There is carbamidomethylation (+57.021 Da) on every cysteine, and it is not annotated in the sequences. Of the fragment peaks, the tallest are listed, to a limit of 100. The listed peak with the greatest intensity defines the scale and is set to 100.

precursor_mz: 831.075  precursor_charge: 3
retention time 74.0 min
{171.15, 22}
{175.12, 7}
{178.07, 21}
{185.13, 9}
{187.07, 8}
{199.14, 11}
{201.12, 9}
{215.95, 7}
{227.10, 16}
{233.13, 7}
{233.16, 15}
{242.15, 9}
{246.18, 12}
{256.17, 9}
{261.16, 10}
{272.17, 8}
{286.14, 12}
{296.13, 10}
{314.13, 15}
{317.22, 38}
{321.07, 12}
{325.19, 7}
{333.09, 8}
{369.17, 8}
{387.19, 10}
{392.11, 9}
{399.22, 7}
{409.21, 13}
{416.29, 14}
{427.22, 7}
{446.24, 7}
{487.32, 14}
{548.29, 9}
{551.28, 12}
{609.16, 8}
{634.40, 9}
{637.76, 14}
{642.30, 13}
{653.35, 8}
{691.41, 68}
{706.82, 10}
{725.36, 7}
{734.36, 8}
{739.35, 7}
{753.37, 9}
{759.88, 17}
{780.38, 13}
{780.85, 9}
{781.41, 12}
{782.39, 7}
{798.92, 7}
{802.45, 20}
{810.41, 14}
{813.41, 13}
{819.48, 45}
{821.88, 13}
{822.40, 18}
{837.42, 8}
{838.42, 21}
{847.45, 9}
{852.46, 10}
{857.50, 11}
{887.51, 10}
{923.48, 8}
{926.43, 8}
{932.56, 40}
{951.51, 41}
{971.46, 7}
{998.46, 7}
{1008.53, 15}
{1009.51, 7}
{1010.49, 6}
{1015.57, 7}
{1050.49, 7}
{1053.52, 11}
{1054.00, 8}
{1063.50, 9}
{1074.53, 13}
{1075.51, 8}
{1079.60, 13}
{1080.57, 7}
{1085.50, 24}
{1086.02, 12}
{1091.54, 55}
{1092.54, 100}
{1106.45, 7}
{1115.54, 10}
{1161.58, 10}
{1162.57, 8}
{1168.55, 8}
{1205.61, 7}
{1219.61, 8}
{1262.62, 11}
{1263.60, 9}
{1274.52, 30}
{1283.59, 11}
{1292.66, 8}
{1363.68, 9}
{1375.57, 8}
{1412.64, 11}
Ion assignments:
y2: 246.18
y3: 317.22
y4: 416.29
y5: 487.32
y6: 634.40
y7: 691.41
y8: 819.48
y9: 932.56
y10: 1079.60
b2: 199.14
b3: 256.17
b6: 653.35
b7: 781.41
b8: 838.42
b9: 951.51
b10: 1008.53
b11: 1168.55
b12: 1283.59
b12 2+: 642.30
b13: 1412.64
b13 2+: 706.82
y8-NH3: 802.45
b9-CH4SO: 887.51
a2: 171.15
internal AVA: 242.15
internal GCD: 333.09
internal DEM(+15.99): 392.11
internal LQGF: 446.24
Best candidate: VVGIHM(+15.99)QGIGCDEM(+15.99)LQGFAVAVK
How sure: very high
Modifications: oxidation on M6 and oxidation on M14; Formula: C107H175N29O33S3; Share of listed intensity explained: 37%; Backbone bonds with an ion: 18 of 22; Protein match: Glutathione reductase, mitochondrial (Gsr, P47791); Residues: 452-474; Protein's organism: Mus musculus; Measured neutral mass: 2490.203 Da; Stretches of unproven order: I4-M6, V22-K23

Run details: Species of origin: Mus musculus. Enzyme: trypsin. Fragmentation technique: HCD.